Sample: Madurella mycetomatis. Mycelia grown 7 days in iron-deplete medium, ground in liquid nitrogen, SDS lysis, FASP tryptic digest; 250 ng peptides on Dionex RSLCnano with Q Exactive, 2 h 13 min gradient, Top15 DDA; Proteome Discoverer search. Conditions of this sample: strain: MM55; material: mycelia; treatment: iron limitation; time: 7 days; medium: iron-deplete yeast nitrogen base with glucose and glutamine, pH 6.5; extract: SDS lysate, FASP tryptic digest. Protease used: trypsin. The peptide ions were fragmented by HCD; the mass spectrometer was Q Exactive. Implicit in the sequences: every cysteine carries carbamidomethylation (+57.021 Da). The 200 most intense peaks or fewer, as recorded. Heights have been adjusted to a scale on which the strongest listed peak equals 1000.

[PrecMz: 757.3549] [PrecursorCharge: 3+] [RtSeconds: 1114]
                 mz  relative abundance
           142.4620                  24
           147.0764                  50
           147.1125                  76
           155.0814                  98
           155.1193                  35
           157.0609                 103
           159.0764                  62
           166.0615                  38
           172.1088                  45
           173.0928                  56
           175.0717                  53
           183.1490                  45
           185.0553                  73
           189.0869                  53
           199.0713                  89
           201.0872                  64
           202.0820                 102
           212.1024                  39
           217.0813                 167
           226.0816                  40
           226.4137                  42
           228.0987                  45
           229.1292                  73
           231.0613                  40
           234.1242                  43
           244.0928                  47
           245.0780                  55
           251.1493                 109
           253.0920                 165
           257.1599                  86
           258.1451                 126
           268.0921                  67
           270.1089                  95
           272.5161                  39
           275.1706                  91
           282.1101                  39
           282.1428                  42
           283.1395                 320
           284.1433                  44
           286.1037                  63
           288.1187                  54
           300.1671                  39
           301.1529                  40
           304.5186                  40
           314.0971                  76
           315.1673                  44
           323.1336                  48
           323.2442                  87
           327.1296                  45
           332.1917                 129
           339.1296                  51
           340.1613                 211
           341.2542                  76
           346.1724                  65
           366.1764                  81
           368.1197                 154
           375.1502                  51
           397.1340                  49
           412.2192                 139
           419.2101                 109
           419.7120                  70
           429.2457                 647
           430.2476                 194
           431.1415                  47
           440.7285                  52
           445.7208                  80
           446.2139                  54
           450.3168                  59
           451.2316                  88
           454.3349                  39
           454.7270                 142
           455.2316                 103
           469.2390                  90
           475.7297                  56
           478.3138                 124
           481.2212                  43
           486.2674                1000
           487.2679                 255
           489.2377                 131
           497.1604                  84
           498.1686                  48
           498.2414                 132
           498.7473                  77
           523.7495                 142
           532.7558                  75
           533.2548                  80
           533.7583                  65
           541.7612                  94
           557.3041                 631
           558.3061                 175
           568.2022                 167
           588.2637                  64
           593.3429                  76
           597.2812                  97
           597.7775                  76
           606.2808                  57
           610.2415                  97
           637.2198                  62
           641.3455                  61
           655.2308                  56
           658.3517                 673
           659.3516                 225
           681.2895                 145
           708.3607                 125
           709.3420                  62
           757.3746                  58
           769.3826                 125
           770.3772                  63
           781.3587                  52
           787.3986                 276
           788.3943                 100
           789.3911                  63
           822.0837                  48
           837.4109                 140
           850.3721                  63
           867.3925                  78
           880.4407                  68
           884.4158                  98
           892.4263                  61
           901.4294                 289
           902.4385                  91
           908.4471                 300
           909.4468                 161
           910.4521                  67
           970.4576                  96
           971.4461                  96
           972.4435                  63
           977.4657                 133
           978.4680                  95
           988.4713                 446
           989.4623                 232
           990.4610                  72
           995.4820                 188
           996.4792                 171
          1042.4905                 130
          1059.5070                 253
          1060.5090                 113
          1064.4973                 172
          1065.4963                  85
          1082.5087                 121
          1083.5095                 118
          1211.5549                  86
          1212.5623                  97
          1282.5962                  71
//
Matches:
#1 KVIHDDEASSEASNETAGPGQK (confidence 0.99)
Theoretical neutral mass: 2269.0458 Da
Mass error: -1.3 ppm
Bonds covered: 19 of 21
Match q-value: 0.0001
Measured neutral mass: 2269.043 Da
Residues the ladder does not order: K1-I3
Ion assignments: y5 (486.2674); y7 (658.3517); y4 (429.2457); y6 (557.3041); y10 (988.4713); PGQ internal (283.1395); b8 (908.4471); y9 (901.4294); y8 (787.3986); y5 M+1 (487.2679); y11 (1059.5070); y7 M+1 (659.3516); GPGQ internal (340.1613); y4 M+1 (430.2476); b9 (995.4820); y6 M+1 (558.3061); b10-H2O (1064.4973); b9 M+1 (996.4792); SE internal (217.0813); HD internal (253.0920); b8 M+1 (909.4468); HDD internal (368.1197); b8 2+ (454.7270); b7 (837.4109); y4-NH3 (412.2192); b9-H2O (977.4657); b9 2+ (498.2414); b9-H2O 2+ (489.2377); y11-NH3 (1042.4905); y3 (332.1917); y2-NH3 (258.1451); b6 (708.3607); y8-H2O (769.3826); b4 (478.3138); b10 (1082.5087); b10 M+1 (1083.5095); y11 M+1 (1060.5090); IH internal (251.1493); b7 2+ (419.2101); SS-H2O internal (157.0609); b8 2+ M+1 (455.2316); SN internal (202.0820); GP internal (155.0814); y9-NH3 (884.4158); b11 M+1 (1212.5623); b11-H2O 2+ (597.2812); y10-H2O (970.4576); y10-NH3 (971.4461); b9-H2O M+1 (978.4680); EAS-H2O internal (270.1089); b10 2+ (541.7612); y2 (275.1706); y9 M+1 (902.4385); y5-NH3 (469.2390); SE-H2O internal (199.0713); b3-H2O (323.2442); y2-H2O (257.1599); b11 (1211.5549); b10-H2O M+1 (1065.4963); HDDE internal (497.1604); IHD internal (366.1764); b8-H2O 2+ (445.7208); b10-H2O 2+ M+1 (533.2548); b9 2+ M+1 (498.7473); b5 (593.3429); b3 (341.2542); y1 (147.1125); b11-H2O 2+ M+1 (597.7775); b10-H2O 2+ (532.7558); b12 (1282.5962); b7 2+ M+1 (419.7120); b8 M+2 (910.4521); b10-H2O 2+ M+2 (533.7583); b6-NH3 2+ (346.1724); EA internal (201.0872); y10-NH3 M+1 (972.4435); AS internal (159.0764); a4 (450.3168); b11 2+ (606.2808); TA internal (173.0928); DE internal (245.0780); b8-NH3 2+ (446.2139); EAS internal (288.1187); SS internal (175.0717); SE-CO internal (189.0869); EASS internal (375.1502); SS-CO internal (147.0764); HDDE internal M+1 (498.1686); NE internal (244.0928); DDEA internal (431.1415); y3-NH3 (315.1673); PGQ internal M+1 (284.1433); NE-H2O internal (226.0816); DD internal (231.0613); GPG internal (212.1024)